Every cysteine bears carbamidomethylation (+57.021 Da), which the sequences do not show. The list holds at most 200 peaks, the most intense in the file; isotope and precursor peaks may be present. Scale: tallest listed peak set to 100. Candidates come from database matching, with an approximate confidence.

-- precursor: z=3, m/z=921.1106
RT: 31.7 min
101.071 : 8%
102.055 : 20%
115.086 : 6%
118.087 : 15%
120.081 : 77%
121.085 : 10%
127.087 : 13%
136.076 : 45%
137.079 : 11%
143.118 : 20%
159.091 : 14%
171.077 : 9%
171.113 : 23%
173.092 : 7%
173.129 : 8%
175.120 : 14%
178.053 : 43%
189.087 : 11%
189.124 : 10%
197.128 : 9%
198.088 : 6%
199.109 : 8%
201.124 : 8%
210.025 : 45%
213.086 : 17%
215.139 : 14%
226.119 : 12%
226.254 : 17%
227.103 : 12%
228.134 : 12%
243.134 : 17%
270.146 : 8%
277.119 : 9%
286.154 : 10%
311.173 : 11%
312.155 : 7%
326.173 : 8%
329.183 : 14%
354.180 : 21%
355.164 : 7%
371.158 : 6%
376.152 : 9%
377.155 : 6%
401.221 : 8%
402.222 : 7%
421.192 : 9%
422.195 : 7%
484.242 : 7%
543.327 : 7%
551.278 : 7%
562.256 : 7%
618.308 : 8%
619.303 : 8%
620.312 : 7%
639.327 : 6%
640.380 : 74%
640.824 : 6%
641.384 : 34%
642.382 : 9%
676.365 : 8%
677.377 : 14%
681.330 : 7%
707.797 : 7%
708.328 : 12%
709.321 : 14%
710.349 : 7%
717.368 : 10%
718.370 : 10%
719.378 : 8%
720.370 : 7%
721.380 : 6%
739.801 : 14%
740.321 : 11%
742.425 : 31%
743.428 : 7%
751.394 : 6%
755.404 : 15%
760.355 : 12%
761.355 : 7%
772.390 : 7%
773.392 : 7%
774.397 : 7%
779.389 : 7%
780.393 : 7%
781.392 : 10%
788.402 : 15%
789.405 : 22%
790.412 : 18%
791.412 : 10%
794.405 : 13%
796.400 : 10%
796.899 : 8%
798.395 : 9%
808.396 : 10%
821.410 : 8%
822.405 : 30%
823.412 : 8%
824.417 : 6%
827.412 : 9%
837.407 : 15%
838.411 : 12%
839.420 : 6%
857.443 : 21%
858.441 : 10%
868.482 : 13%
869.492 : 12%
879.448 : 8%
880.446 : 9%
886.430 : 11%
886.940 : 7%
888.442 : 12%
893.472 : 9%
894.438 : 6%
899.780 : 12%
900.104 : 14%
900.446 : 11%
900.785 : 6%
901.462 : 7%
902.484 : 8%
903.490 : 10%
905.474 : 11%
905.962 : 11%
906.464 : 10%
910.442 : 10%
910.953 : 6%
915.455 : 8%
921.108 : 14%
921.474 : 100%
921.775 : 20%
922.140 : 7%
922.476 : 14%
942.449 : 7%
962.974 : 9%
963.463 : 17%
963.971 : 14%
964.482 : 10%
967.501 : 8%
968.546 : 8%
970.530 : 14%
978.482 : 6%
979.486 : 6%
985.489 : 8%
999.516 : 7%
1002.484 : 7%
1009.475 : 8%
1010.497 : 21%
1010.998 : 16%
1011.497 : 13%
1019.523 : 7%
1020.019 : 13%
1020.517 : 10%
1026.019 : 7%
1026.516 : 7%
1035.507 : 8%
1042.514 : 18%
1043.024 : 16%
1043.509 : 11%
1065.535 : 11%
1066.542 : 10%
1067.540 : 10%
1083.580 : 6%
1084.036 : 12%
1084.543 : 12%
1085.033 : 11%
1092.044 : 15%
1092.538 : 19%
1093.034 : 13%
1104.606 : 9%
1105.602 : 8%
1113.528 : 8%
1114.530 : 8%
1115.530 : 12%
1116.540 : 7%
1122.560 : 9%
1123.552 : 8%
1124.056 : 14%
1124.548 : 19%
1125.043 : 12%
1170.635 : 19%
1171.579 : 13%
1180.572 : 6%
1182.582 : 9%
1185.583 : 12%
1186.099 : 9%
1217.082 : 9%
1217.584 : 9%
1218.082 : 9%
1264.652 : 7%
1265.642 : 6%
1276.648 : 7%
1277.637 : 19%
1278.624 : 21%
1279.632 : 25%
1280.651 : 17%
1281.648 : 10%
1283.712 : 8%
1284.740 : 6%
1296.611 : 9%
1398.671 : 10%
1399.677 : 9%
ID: VAGTWYSLAM[Oxidation]AASDISLLDAQSAPLR + a calcium ion in place of two protons (+37.947 Da) (site open)
Probability: 30%
Lower-ranked matches: VAGTW[Oxidation]YSLAMAASDISLLDAQSAPLR and a calcium ion in place of two protons (+37.947 Da), position not fixed by the fragments 10%
Observed mass: 2760.310 Da
Peaks accounted for (top candidate):
imm Q 101.071
imm Y 136.076
imm Y M+1 137.079
a2+ 143.118
imm W 159.091
b2+ 171.113
y1+ 175.120
b3+ 228.134
b4-H2O+ 311.173
b4+ 329.183
y5+ 543.327
y13-NH3++ 710.349
y7+ 742.425
y7+ M+1 743.428
y8+ 857.443
y8+ M+1 858.441
prec-CH4SO+++ 899.780
y18-CH4SO++ 910.442
prec-NH3+++ 915.455
prec+++ 921.108
y18++ 942.449
y9+ 970.530
y20++ 1042.514
y20++ M+1 1043.024
y21-CH4SO++ 1092.044
y21-CH4SO++ M+1 1092.538
y21-CH4SO++ M+2 1093.034
y21-NH3++ 1115.530
y21++ 1124.056
y21++ M+1 1124.548
y21++ M+2 1125.043
y11+ 1170.635
y22++ 1217.082
y22++ M+1 1217.584
y22++ M+2 1218.082
y12+ 1283.712

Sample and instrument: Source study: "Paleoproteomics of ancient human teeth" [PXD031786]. Taxonomy: Homo sapiens. Recorded for this sample: material: ancient tooth. Digestion protease: trypsin. Data were collected on Orbitrap Exploris 480.